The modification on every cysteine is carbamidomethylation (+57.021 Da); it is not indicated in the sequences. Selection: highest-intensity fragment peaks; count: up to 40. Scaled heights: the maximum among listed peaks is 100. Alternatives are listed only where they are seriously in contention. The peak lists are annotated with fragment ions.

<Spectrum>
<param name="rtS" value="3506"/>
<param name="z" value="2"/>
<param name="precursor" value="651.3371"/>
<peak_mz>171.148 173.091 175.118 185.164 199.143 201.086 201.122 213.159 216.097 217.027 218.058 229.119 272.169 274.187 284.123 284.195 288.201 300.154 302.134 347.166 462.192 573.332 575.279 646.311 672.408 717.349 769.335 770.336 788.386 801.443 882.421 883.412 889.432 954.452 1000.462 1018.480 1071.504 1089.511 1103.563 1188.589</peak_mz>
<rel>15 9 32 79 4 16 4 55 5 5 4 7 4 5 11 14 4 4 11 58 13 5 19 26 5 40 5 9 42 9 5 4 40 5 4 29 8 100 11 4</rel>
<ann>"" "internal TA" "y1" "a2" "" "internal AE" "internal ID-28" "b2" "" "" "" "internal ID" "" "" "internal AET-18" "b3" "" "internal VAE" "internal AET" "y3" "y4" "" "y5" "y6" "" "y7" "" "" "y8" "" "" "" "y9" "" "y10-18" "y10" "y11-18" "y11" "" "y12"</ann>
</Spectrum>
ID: IVAETAAAIDGDR, 99%
Monoisotopic mass: 1300.6623 Da
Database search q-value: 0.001
Order not shown by the fragments: G11-D12

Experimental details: Digestion protease: trypsin. Data were collected on Q Exactive.